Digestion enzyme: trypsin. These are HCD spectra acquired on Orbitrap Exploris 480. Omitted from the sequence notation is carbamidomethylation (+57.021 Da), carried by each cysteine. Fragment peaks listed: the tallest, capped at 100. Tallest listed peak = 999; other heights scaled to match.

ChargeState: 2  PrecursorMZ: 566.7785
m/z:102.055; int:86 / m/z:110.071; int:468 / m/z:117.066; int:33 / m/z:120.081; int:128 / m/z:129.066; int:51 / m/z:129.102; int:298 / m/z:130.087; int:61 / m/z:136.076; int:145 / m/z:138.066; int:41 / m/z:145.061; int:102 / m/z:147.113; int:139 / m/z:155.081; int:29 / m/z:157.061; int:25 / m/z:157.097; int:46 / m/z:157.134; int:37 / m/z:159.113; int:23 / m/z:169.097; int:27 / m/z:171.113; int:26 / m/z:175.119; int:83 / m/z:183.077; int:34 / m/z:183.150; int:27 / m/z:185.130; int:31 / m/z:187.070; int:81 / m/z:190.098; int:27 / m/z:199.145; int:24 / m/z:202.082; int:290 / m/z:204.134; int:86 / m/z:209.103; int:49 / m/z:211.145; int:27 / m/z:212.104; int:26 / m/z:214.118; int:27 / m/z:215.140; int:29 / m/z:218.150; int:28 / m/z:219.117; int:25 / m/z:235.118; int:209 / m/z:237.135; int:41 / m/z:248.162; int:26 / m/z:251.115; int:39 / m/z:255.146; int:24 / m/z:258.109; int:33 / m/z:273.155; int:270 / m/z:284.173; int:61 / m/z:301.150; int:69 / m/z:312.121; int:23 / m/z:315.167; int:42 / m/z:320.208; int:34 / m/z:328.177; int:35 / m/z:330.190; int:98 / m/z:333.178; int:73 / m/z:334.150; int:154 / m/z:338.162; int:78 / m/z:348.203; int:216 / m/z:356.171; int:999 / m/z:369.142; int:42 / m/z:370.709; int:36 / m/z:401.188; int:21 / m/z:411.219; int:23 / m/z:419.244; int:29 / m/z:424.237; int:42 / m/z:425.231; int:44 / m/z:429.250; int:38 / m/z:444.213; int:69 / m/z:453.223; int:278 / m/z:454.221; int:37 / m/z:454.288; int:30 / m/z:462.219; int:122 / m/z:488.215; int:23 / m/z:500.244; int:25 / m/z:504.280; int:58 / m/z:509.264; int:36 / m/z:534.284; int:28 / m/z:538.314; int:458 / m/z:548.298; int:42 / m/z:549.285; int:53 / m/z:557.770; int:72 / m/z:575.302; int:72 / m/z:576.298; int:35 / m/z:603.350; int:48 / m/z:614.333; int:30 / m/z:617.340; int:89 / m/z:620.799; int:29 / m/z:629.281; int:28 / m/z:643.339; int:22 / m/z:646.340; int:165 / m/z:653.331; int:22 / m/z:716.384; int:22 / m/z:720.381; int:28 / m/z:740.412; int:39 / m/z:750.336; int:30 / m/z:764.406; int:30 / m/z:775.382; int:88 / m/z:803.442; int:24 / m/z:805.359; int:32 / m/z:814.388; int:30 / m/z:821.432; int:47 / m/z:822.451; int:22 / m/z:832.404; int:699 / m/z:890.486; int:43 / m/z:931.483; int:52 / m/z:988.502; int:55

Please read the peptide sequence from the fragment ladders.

From precursor m/z 566.7785 and charge 2+, the neutral mass comes to 1131.542 Da.

y ladder, read from the C-terminal end, beginning with water plus a proton (19.018):
y1 147.113: +128.095 = K
y2 204.134: +57.021 = G
y3 333.178: +129.044 = E
y4 462.219: +129.041 = E
y5 575.302: +113.083 = L/I
y6 646.340: +71.038 = A
y7 775.382: +129.042 = E
y8 832.404: +57.022 = G
y? 988.502: +156.098 = tentatively R, or G + V, order unknown
From the last y ion to the whole peptide (MH+): 144.05 = tentatively G + S, order unknown

The b-ion series, read from the N-terminus, with a start of 1.007 (one proton):
b2 145.061: +144.054 = tentatively G + S, order unknown
b3 202.082: +57.021 = G
b4 301.150: +99.068 = V

Result: [144.054]GVGEALEEGK, incomplete where a mass is shown. I and L are not distinguished.

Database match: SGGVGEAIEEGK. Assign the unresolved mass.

144.054 = SG (calculated 144.053)
The peptide's calculated mass is 1131.541 Da.

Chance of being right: 0.99
Ions assigned:
imm. E 102.055
a2 117.066
y1-H2O 129.102
y1-NH3 130.087
b2 145.061
y1 147.113
b3 202.082
y2 204.134
internal-GGV 214.118
internal-GEA 258.109
a4 273.155
b4 301.150
y3-H2O 315.167
y3 333.178
y4-H2O 444.213
y4 462.219
precursor-H2O^2+ 557.770
y5 575.302
y6 646.340
b8-H2O 653.331
y7 775.382
y8-H2O 814.388
y8 832.404
y10 988.502